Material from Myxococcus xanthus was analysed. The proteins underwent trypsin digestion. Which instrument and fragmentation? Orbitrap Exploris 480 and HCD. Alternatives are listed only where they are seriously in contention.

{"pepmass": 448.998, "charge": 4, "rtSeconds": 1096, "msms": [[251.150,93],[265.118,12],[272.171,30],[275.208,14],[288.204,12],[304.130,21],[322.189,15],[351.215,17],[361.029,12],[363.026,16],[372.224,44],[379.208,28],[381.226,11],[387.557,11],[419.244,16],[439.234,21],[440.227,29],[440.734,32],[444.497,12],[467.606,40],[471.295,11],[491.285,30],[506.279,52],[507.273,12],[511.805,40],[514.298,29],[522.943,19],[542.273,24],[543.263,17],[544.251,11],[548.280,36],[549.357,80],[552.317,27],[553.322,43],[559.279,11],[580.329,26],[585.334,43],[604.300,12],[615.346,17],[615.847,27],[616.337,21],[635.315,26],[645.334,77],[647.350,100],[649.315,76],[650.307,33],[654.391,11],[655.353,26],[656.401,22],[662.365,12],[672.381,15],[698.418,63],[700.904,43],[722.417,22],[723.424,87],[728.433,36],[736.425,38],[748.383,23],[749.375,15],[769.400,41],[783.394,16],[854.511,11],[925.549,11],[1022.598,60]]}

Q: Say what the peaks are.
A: {"275.208": "y2 +KK", "654.391": "y5 +EHL", "854.511": "y7 +SI", "925.549": "y8 +A", "1022.598": "y9 +P", "511.805": "y9++", "580.329": "y10++ +H", "615.847": "y11++ +A", "700.904": "y13++ +GL", "467.606": "y13+++", "736.425": "y14++ +A", "491.285": "y14+++", "419.244": "y7-NH3++", "304.130": "b3-H2O", "444.497": "parent-H2O++++", "322.189": "int. LAH", "379.208": "int. GLAH", "635.315": "int. PASIEH"}

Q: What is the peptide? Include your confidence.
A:
1. GTYAGLAHPASIEHLKK, 99%

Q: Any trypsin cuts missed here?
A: 1 altogether: after K16.